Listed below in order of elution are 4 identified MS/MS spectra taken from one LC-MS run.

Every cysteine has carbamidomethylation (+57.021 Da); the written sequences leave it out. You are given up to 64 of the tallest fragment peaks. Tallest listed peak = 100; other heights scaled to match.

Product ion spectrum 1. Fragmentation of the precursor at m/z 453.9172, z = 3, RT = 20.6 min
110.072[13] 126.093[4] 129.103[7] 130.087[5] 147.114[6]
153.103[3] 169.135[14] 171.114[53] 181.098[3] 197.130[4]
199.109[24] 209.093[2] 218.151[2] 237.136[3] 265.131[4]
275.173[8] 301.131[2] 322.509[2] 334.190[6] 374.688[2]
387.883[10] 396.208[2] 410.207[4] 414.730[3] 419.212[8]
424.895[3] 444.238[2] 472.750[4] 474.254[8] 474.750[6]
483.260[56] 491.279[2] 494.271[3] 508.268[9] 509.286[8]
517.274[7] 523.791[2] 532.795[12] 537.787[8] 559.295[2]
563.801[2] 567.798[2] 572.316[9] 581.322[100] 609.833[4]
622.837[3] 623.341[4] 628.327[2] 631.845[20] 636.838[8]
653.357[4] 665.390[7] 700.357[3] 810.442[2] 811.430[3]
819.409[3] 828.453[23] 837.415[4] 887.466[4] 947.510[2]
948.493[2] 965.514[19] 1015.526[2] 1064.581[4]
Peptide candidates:
1. PTPVHYRPHGAK (0.99)
Fragment matches:
mz,ion
581.322,y10^2
483.260,y8^2
171.114,a2
199.109,b2
828.453,y7
631.845,y11^2
965.514,y8
169.135,int. PV-28
110.072,imm H
532.795,y9^2
387.883,y10^3
275.173,y3
509.286,y5
665.390,y6
129.103,y1-18
474.750,y8-17^2
147.114,y1
334.190,int. PVH
130.087,y1-17
653.357,int. PVHYR
197.130,int. PV
1064.581,y9
623.341,y11-18^2 M+1
414.730,y7^2
237.136,int. VH
181.098,b2-18
811.430,y7-17
622.837,y11-18^2
218.151,y2
301.131,int. HY

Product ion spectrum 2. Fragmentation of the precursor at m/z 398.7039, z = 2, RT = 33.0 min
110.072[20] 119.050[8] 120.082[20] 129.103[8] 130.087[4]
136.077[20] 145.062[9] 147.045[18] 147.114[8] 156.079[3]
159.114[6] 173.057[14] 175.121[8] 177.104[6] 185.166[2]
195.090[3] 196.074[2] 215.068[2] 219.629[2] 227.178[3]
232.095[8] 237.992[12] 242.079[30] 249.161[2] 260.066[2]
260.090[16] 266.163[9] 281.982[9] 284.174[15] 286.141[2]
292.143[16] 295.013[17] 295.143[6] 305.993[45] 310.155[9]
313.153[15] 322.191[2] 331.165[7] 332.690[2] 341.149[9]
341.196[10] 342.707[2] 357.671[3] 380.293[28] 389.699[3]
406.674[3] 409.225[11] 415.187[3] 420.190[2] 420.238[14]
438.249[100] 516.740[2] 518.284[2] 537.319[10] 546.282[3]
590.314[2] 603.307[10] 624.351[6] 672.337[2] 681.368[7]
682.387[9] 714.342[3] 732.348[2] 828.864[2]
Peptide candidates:
1. N[Deamidated]GSVPGHK (0.99)
Fragment matches:
mz,ion
438.249,y4
242.079,b3-18
110.072,imm H
292.143,int. PGH
260.090,b3
284.174,y2
173.057,b2
420.238,y4-18
537.319,y5
341.196,y3
341.149,b4-18
266.163,y2-18
145.062,a2
129.103,y1-18
232.095,a3
147.114,y1
681.368,y7
624.351,y6
130.087,y1-17
389.699,parent-18^2
195.090,int. GH
219.629,y4^2

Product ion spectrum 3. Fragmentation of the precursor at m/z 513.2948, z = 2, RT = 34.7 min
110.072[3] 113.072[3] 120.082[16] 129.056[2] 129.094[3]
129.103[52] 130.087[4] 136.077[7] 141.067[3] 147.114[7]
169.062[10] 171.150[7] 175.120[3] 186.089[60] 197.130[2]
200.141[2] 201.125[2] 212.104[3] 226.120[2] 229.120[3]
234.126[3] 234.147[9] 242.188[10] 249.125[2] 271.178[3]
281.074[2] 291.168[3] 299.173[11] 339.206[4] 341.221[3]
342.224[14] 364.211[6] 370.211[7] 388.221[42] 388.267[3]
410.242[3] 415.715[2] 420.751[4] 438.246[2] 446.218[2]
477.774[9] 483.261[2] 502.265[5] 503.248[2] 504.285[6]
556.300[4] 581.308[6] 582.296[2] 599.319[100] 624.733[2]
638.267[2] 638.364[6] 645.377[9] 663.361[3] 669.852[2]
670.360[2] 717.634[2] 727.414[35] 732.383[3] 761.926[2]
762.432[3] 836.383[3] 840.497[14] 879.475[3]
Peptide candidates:
1. ANLKPNPGSK (0.99)
Fragment matches:
mz,ion
599.319,y6
186.089,b2
129.103,y1-18
388.221,y4
727.414,y7
840.497,y8
299.173,b3
242.188,int. LK
169.062,b2-17
477.774,y9^2
234.147,y2
147.114,y1
370.211,y4-18
504.285,parent-18^2
364.211,y7^2
638.364,b6
581.308,y6-18
502.265,y5
130.087,y1-17
420.751,y8^2
212.104,int. PN
410.242,b4-17
271.178,a3
879.475,b9
291.168,y3
582.296,y6-17

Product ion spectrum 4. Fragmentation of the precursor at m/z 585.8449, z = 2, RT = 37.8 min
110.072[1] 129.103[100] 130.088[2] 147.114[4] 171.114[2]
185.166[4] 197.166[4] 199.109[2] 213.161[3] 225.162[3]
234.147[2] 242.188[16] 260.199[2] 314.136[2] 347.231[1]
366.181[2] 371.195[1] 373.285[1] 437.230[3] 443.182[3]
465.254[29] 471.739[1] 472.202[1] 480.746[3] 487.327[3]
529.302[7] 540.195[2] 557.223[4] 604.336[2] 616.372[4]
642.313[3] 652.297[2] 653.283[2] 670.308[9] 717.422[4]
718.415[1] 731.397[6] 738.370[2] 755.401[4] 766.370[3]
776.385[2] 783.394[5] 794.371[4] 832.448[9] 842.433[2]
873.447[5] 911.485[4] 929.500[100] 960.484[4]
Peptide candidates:
1. LKPTDENLLK (0.99)
Fragment matches:
mz,ion
929.500,y8
129.103,y1-18
465.254,y8^2
242.188,b2
670.308,int. PTDENL
832.448,y7
529.302,y9^2
731.397,y6
616.372,y5
911.485,b8
147.114,y1
557.223,int. PTDEN
487.327,y4
225.162,b2-17
443.182,int. PTDE
130.088,y1-17
199.109,int. PT
314.136,int. PTD
260.199,y2
171.114,int. PT-28
373.285,y3
Probable second peptide in the scan: VEHLEEGPM[Oxidation]IEQLSK [z=3] - y2 234.147, y3 347.231, b3 366.181, y5 604.336, y6 717.422, b7 794.371

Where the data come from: Species: Homo sapiens. Ions fragmented via HCD.